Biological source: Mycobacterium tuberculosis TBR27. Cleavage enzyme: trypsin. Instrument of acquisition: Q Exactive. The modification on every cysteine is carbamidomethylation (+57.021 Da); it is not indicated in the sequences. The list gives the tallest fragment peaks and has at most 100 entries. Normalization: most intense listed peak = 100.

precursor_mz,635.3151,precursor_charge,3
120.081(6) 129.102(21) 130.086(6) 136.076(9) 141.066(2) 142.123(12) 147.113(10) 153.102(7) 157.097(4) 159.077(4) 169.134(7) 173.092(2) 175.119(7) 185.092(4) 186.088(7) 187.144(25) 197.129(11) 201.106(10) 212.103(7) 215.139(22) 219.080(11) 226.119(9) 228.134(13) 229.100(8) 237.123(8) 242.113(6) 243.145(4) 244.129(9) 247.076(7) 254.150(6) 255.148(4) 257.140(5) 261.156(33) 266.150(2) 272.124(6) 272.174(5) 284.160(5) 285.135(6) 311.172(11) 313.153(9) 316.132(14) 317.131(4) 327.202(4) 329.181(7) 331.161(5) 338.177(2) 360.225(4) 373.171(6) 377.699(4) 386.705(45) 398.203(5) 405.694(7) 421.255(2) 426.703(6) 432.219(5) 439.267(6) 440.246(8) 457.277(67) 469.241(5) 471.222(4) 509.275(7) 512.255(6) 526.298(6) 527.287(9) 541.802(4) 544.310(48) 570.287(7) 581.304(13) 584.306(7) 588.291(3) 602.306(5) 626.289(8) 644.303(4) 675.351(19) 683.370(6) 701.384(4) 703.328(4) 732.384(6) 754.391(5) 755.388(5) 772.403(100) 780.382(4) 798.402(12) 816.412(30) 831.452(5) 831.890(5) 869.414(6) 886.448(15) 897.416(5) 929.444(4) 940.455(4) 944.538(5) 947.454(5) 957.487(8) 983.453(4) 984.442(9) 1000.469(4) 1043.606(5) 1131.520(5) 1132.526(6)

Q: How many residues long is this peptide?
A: Number of residues: 19.

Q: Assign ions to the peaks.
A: 147.113: y(1) +K | 261.156: y(2) +N | 360.225: y(3) +V | 457.277: y(4) +P | 544.310: y(5) +S | 675.351: y(6) +M | 338.177: y(6) 2+ | 772.403: y(7) +P | 386.705: y(7) 2+ | 886.448: y(8) +N | 957.487: y(9) +A | 215.139: b(2) +IT | 701.384: b(8) | 816.412: b(9) +D | 947.454: b(10) +M | 1132.526: b(12) +AN | 129.102: y(1)-H2O | 130.086: y(1)-NH3 | 243.145: y(2)-H2O | 244.129: y(2)-NH3 | 439.267: y(4)-H2O | 440.246: y(4)-NH3 | 526.298: y(5)-H2O | 754.391: y(7)-H2O | 377.699: y(7)-H2O 2+ | 869.414: y(8)-NH3 | 940.455: y(9)-NH3 | 197.129: b(2)-H2O | 254.150: b(3)-H2O | 527.287: b(6)-H2O | 584.306: b(7)-H2O | 683.370: b(8)-H2O | 798.402: b(9)-H2O | 929.444: b(10)-H2O | 1000.469: b(11)-H2O | 187.144: a(2) | 141.066: internal TG-H2O | 157.097: internal GV | 159.077: internal TG | 173.092: internal TA | 185.092: internal SP | 186.088: internal AN | 201.106: internal PM-CO | 212.103: internal NP | 219.080: internal MS | 229.100: internal PM | 247.076: internal DM | 266.150: internal SPV-H2O | 272.124: internal GVD | 284.160: internal SPV | 311.172: internal PVN | 316.132: internal PMS | 317.131: internal MAN | 329.181: internal ATGV | 331.161: internal TGTA | 373.171: internal TGVD | 398.203: internal SPVN | 512.255: internal PMSPV | 626.289: internal PMSPVN

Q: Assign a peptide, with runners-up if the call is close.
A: ITGTATGVDMANPMSPVNK
Certainty: firm
Looks chimeric with: VQVLVSVGDQVK, charge 2, m/z 635.87; its peaks: 228.134: b(2) | 327.202: b(3) | 732.384: y(7) | 831.452: y(8) | 944.538: y(9) | 1043.606: y(10)